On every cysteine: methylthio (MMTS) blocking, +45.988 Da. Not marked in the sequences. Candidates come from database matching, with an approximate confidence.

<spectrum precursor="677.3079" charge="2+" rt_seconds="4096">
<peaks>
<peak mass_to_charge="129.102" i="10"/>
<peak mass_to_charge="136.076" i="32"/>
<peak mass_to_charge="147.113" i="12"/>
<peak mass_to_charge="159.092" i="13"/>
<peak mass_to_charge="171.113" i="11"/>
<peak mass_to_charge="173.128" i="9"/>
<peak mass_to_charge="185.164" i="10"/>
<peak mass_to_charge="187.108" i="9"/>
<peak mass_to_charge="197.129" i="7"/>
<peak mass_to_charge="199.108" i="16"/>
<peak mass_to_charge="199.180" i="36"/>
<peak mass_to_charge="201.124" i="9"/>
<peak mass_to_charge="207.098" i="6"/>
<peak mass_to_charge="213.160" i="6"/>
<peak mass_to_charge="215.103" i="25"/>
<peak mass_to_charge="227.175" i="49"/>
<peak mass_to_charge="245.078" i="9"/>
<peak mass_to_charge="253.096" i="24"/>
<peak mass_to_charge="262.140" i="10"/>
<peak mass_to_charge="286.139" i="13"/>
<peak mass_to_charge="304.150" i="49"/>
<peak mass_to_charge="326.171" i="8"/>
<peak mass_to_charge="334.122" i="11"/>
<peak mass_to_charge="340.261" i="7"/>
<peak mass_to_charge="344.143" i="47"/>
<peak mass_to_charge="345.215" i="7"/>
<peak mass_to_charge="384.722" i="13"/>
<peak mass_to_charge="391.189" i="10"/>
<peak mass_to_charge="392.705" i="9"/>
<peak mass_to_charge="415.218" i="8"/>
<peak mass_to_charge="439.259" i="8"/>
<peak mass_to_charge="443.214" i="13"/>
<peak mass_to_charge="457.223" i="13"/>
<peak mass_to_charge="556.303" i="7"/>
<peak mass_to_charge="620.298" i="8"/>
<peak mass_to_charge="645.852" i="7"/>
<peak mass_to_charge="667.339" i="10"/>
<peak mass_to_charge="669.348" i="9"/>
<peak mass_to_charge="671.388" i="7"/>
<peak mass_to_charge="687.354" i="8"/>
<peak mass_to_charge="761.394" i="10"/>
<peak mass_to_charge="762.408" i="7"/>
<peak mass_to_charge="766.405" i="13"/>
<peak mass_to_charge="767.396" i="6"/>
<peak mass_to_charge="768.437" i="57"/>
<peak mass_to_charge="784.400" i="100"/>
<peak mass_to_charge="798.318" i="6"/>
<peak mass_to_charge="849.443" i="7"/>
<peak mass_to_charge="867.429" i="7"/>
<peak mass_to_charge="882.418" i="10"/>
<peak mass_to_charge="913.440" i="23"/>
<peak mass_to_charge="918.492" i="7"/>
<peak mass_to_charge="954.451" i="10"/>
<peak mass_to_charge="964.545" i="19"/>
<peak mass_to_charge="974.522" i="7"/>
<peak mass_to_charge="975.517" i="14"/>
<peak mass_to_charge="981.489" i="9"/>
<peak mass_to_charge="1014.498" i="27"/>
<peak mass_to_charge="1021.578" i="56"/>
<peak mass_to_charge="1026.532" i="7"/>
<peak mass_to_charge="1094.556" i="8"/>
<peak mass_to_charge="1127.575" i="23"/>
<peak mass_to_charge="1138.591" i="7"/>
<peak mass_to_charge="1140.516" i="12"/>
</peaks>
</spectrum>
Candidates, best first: {"VDEVLYEDSPTS": "99%"}
Modifications: none
Chemical formula: C58H88N12O25
Explained intensity: 22%
Backbone bonds with an ion: 7 of 11
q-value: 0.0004
Protein: 5-formyltetrahydrofolate cyclo-ligase (Mthfs, A6I201)
Organism: Rattus norvegicus
Stretches of unproven order: V1-D2, Y6-D8, T11-S12
Fragment ions: 207.098 y2, 304.150 y3, 391.189 y4, 798.318 y7, 215.103 b2, 344.143 b3, 443.214 b4, 556.303 b5, 286.139 y3-H2O, 187.108 a2, 415.218 a4, 136.076 Y immonium

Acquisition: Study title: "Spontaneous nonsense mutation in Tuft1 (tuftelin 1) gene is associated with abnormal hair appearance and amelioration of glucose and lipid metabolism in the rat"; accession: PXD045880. Origin (species): Rattus norvegicus. Recorded for this sample: strain: BXH6 recombinant inbred; material: liver; genotype: wild type. Protein digestion was performed with trypsin. The measurements used Orbitrap Exploris 480 as the mass spectrometer and HCD for fragmentation.